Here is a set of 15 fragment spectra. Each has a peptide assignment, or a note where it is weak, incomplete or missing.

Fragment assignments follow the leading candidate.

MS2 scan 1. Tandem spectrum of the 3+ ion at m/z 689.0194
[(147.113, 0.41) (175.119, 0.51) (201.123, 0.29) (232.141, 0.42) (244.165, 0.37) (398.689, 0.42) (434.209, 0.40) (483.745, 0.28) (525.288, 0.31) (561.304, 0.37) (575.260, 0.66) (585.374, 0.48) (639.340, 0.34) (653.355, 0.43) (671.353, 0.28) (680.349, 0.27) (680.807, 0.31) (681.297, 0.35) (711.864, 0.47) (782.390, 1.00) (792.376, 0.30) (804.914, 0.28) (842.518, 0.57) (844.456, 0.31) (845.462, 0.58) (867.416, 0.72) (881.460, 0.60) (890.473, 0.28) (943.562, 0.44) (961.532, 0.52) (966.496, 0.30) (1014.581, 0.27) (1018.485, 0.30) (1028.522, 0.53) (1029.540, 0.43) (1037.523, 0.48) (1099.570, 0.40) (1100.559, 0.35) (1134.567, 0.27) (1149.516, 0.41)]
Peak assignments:
y1: 175.119
b7++: 398.689
b8++: 434.209
b9++: 483.745
y4: 525.288
y5: 653.355
y6: 782.390
b8: 867.416
y7: 881.460
b9: 966.496
y8: 1028.522
b10: 1037.523
y9: 1099.570
Proposed sequence: M[+15.9949]AQHLQAAVAFVEQGH[+57.0215]VR
P(correct): 70%

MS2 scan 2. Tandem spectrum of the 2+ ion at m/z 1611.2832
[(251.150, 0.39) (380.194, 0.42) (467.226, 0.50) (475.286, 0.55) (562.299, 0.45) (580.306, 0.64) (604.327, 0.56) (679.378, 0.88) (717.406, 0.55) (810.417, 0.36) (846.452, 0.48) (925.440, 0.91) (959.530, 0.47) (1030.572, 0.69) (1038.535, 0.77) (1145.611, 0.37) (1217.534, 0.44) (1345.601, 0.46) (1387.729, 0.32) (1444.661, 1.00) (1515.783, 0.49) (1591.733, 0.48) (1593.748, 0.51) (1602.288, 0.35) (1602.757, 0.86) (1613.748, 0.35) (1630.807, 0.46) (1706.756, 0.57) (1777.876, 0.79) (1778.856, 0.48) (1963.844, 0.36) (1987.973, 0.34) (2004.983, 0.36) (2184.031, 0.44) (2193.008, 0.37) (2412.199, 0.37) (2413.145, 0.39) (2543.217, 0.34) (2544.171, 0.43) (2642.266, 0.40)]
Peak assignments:
b2: 251.150
b3: 380.194
b4: 467.226
y4: 475.286
b5-H2O: 562.299
b5: 580.306
y5: 604.327
b6: 679.378
y6: 717.406
y7: 846.452
y8: 959.530
y9: 1030.572
y10: 1145.611
y12: 1387.729
y13: 1515.783
y14: 1630.807
y15: 1777.876
y17-NH3: 1987.973
y17: 2004.983
Proposed sequence: IHESIVM[+15.9949]DLC[+57.0215]QVFDQELDALEIETVQK via the M+3 peak
P(correct): 75%
Could also be: IHESIVM[+15.9949]DLC[+57.0215]Q[+0.9840]VFDQELDALEIETVQK via the M+2 peak, probability 25%

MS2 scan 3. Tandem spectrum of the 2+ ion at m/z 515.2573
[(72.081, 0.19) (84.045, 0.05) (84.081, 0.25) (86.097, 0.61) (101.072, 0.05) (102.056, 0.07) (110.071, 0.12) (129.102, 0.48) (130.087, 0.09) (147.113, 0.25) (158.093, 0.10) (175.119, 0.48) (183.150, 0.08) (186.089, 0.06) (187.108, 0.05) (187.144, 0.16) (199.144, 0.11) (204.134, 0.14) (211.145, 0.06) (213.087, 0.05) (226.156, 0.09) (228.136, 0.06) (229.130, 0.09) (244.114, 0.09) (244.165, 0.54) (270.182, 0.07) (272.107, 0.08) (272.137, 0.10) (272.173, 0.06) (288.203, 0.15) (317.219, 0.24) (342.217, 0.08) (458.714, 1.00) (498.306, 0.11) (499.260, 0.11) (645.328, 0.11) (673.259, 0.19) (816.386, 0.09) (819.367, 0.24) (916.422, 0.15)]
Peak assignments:
imm E-H2O: 84.045
imm K-NH3: 84.081
imm L/I: 86.097
imm E: 102.056
y1-H2O: 129.102
y1-NH3: 130.087
y1: 147.113
a2: 183.150
b2: 211.145
y2-H2O: 226.156
y2: 244.165
int. PC[+71.0371]: 272.107
y8++: 458.714
int. PC[+71.0371]NSAE: 673.259
y7: 819.367
y8: 916.422
Proposed sequence: IPC[+71.0371]NSAEPK
P(correct): 75%

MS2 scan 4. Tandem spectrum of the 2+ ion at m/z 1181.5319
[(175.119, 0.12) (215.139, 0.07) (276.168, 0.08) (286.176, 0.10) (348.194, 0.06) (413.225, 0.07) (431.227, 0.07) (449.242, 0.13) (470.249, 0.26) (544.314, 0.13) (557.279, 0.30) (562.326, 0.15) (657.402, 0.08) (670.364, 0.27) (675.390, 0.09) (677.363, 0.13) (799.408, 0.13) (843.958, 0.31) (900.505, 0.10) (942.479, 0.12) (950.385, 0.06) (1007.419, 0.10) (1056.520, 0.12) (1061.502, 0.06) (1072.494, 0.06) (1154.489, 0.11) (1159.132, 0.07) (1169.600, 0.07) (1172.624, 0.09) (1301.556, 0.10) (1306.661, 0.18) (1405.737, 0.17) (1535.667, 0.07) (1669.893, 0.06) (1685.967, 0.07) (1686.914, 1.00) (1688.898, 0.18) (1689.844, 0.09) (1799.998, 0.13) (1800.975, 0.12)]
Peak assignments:
y1: 175.119
y2: 276.168
y3: 413.225
y4: 470.249
y5: 557.279
y6: 670.364
y7: 799.408
y9: 1007.419
b10: 1061.502
y10: 1154.489
y11: 1301.556
y13: 1535.667
Proposed sequence: VPAPVTM[+15.9949]DSFFFGC[+47.9847]ELSGHTR
P(correct): 85%

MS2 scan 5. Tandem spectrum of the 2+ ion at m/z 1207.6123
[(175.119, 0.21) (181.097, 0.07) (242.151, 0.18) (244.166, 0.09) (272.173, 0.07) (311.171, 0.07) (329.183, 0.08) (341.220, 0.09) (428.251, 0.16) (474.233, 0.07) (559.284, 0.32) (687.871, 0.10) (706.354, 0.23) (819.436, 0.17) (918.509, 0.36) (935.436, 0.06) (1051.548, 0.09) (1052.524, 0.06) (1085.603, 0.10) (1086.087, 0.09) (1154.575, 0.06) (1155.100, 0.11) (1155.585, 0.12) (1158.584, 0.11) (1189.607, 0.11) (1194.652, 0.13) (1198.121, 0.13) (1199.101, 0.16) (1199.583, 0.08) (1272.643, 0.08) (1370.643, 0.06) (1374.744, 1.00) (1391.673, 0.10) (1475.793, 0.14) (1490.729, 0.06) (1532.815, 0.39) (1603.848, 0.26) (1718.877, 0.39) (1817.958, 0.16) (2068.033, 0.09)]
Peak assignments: none
Proposed sequence: no peptide assigned

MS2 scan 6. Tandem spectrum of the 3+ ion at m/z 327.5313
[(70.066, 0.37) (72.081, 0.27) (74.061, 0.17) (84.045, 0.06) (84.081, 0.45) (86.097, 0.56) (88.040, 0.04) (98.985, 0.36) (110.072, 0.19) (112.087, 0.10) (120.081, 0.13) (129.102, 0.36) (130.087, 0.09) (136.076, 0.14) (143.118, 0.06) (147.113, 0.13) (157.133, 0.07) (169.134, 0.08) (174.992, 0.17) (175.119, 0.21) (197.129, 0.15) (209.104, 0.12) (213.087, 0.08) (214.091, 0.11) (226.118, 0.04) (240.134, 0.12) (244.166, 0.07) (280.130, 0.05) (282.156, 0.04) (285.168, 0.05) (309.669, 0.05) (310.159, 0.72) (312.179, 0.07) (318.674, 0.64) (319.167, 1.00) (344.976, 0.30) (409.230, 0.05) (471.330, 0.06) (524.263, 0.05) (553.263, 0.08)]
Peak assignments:
imm Q-NH3: 84.045
imm L/I: 86.097
imm H: 110.072
imm R-NH3: 112.087
y1: 175.119
b2: 285.168
y2: 312.179
Proposed sequence: RQLSALHR
P(correct): 25%

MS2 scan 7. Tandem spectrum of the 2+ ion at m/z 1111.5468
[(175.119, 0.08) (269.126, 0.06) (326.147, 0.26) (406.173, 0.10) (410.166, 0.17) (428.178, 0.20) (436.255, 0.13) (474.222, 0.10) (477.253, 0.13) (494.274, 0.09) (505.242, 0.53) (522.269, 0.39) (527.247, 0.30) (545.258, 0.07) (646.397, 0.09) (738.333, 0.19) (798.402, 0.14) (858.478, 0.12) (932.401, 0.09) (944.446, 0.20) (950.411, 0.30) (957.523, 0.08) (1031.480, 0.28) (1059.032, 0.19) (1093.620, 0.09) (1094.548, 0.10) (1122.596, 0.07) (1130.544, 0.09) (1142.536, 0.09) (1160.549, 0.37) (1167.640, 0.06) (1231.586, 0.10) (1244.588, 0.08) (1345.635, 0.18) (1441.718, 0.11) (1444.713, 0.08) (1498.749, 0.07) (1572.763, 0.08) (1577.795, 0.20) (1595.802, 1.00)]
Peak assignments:
int. PGN: 269.126
b4: 326.147
b5-NH3: 406.173
int. PGPLA: 436.255
y4-H2O: 474.222
a6: 494.274
b6-NH3: 505.242
b6: 522.269
b11: 957.523
b13: 1167.640
Proposed sequence: GPGNPVPGPLAPLPD[+57.0215]YMSEEK
P(correct): 15%
Could also be: GPGNPVPGPLAPLPDYM[+57.0215]SEEK, probability 10%; GPGNPVPGPLAPLPDYMSE[+57.0215]EK, probability 5%; GPGNPVPGPLAPLPDYMSEE[+57.0215]K, probability 5%

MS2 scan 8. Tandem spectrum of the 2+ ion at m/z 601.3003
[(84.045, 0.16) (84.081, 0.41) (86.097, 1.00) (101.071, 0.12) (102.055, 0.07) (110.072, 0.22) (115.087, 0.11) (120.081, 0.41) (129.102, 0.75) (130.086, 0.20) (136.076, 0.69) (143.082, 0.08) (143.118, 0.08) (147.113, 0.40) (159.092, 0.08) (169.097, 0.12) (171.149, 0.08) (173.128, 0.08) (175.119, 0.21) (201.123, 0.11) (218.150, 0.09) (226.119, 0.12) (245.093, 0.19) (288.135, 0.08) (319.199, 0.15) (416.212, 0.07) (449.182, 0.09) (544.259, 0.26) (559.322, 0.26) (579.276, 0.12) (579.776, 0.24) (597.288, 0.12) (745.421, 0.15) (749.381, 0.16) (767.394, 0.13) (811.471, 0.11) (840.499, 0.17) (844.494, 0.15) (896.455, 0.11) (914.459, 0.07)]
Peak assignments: none
Proposed sequence: no peptide assigned

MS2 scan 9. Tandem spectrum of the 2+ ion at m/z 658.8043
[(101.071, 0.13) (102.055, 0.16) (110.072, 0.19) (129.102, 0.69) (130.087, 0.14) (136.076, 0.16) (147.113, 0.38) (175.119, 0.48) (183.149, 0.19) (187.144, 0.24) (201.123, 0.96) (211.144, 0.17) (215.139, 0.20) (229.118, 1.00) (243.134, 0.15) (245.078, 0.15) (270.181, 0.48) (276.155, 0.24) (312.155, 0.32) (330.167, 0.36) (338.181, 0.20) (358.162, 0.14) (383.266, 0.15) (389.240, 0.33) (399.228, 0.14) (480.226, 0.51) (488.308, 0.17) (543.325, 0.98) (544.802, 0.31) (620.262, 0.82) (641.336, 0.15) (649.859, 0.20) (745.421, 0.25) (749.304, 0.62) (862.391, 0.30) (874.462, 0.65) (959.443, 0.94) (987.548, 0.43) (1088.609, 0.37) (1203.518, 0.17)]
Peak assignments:
imm E: 102.055
y1: 175.119
int. PL-CO: 183.149
a2: 201.123
int. PL: 211.144
int. LE-CO: 215.139
b2: 229.118
int. LE: 243.134
int. DE: 245.078
a3: 330.167
b3: 358.162
y8++: 480.226
y5: 620.262
y6: 749.304
y7: 862.391
y8: 959.443
y10: 1203.518
Proposed sequence: IDEPLEGSE[+57.0215]DR
P(correct): 45%
Could also be: IDEPLEGSED[+57.0215]R, probability 25%

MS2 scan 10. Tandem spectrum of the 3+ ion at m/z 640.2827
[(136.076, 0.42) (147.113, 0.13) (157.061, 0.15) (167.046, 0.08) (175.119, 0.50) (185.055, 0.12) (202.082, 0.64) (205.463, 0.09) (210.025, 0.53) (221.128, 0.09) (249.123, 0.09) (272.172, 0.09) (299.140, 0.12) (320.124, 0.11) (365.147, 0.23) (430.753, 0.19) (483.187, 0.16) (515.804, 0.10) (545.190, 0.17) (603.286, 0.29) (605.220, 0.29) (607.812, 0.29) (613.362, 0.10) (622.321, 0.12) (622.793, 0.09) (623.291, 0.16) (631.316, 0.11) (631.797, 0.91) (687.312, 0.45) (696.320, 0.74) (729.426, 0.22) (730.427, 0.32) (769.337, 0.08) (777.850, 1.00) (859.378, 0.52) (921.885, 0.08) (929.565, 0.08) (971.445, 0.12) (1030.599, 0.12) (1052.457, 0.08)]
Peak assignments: none
Proposed sequence: no reliable match

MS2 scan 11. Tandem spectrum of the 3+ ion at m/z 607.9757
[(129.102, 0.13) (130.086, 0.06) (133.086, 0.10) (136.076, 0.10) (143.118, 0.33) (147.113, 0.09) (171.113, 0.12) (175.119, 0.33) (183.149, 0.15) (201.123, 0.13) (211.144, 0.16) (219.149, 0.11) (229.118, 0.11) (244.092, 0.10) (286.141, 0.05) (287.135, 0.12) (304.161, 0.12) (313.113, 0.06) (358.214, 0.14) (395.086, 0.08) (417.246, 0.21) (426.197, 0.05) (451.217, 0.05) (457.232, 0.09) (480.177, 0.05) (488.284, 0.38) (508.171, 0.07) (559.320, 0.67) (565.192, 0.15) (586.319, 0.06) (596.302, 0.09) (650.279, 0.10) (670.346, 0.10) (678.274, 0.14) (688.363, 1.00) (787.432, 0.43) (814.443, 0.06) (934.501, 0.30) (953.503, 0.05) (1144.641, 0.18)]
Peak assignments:
a2: 143.118
b2: 171.113
y1: 175.119
int. IP-CO: 183.149
int. ID-CO: 201.123
int. IP: 211.144
int. ID: 229.118
int. DQ: 244.092
b3: 286.141
y2-NH3: 287.135
y2: 304.161
int. PLF: 358.214
int. DQC[+47.9847]: 395.086
y3: 417.246
y4: 488.284
int. IDQC[+47.9847]: 508.171
y5: 559.320
b5: 565.192
a6: 650.279
y6-H2O: 670.346
b6: 678.274
y6: 688.363
y7: 787.432
y8: 934.501
y10: 1144.641
Proposed sequence: GIDQC[+47.9847]IPLFVEAALER
P(correct): 85%

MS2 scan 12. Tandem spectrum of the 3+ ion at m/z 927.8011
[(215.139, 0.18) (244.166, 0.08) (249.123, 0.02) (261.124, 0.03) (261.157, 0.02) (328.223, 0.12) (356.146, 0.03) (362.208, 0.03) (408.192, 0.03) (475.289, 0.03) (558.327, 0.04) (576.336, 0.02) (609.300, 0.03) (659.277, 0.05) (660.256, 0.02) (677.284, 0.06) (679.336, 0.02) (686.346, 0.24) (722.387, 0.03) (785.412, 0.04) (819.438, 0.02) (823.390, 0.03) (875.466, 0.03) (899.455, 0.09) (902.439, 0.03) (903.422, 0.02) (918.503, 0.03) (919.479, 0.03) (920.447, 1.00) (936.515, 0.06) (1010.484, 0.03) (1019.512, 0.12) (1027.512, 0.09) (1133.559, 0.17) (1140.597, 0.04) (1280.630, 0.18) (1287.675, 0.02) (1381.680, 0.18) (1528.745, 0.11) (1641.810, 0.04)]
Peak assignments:
y5: 686.346
y6: 785.412
b7: 875.466
y7: 899.455
y8-NH3: 1010.484
y8: 1027.512
y9: 1140.597
y10: 1287.675
Proposed sequence: EKPYFPIPEEYTFIQNVPLE[+57.0215]DR
P(correct): 25%
Could also be: EKPYFPIPEEYTFIQNVPLED[+57.0215]R, probability 15%

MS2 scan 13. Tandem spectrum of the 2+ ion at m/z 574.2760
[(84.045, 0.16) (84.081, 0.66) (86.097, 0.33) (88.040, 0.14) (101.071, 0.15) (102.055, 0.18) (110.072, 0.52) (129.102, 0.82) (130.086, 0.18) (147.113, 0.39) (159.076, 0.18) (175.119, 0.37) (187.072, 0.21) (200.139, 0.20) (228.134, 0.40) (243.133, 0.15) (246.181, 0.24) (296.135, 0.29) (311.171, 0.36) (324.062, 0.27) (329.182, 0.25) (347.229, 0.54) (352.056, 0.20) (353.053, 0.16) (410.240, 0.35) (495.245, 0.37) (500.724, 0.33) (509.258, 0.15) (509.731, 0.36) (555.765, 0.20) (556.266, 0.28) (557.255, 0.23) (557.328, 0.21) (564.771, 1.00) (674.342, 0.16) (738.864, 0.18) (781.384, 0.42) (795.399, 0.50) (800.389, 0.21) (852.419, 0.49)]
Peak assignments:
imm H: 110.072
b2: 159.076
y1: 175.119
b3: 296.135
y8++: 495.245
y6: 781.384
y7: 852.419
Proposed sequence: SAHAGTYE[+57.0215]VR
P(correct): 35%

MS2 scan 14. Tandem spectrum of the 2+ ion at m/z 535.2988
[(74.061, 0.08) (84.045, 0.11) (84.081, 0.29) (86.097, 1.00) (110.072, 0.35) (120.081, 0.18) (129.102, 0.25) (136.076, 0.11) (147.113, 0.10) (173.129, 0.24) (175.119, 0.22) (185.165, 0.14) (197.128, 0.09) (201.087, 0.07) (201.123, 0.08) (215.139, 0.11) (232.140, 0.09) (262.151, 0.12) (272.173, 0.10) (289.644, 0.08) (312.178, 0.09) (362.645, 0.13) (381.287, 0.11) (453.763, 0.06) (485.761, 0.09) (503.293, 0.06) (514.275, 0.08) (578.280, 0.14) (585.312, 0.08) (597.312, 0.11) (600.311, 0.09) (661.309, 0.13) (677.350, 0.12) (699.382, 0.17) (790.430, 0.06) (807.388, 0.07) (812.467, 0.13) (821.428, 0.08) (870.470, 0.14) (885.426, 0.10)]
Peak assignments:
imm Q-NH3: 84.045
imm L/I: 86.097
y1: 175.119
a2: 185.165
y2: 272.173
y8-CH4SO++: 453.763
y8++: 485.761
prec-CH4SO++: 503.293
y4: 514.275
y5-CH4SO: 597.312
y5: 661.309
Proposed sequence: VIT[-18.0106]IM[+15.9949]QNPR
P(correct): 65%

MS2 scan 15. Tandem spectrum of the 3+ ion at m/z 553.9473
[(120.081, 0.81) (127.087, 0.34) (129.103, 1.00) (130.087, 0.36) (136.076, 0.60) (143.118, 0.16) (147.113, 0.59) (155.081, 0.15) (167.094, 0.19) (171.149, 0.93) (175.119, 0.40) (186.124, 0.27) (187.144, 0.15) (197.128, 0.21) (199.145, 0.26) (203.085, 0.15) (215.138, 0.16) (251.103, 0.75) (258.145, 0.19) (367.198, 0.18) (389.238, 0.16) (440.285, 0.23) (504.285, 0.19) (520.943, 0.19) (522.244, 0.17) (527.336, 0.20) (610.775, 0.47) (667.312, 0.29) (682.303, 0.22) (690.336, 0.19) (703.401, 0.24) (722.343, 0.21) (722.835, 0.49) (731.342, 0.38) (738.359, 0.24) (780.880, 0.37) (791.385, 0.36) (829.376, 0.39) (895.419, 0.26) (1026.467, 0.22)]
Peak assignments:
y1-H2O: 129.103
y1-NH3: 130.087
imm Y: 136.076
y1: 147.113
a2: 171.149
b2: 199.145
int. YS: 251.103
y2-H2O: 258.145
y3: 389.238
b4: 440.285
y9++: 610.775
y10++: 667.312
y11-H2O++: 722.343
y11-NH3++: 722.835
y11++: 731.342
y12++: 780.880
y6: 791.385
Proposed sequence: VVQLHEYSEE[+57.0215]LEK
P(correct): 30%
Could also be: VVQLHEYSE[+57.0215]ELEK, probability 30%; VVQLH[+57.0215]EYSEELEK, probability 10%

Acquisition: The sample was sourced from Homo sapiens. Cleaved with trypsin. Mass spectrometer: Q Exactive HF. Fragmentation method: HCD.